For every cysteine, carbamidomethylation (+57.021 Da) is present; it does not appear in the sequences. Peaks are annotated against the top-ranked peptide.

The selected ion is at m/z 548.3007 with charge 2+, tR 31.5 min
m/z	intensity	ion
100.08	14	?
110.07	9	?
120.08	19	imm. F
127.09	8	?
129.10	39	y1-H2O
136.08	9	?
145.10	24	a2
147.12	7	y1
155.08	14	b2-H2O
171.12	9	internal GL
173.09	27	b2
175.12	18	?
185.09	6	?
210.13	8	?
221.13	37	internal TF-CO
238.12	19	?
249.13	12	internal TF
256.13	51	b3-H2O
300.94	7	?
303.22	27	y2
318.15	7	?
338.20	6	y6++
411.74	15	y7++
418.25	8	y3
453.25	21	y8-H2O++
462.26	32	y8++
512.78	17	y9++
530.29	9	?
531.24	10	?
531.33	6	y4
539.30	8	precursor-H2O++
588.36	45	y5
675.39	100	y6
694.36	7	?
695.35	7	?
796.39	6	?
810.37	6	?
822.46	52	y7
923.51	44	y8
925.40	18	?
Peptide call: ATTFSGLDRK (confidence 99%)
Chemical formula: C47H78N14O16
Calculated monoisotopic mass: 1094.5720 Da
Share of listed intensity explained: 79%
Bonds covered: 9 of 9
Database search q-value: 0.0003
Neutral mass: 1094.587 Da

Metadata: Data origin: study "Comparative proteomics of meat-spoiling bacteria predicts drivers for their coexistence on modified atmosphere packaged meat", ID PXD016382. The sample: material: bacterial cells; medium: meat simulation medium; time: exponential growth phase. The peptides come from proteins digested with trypsin. The mass spectrometer used was Q Exactive HF-X, with HCD as the fragmentation method.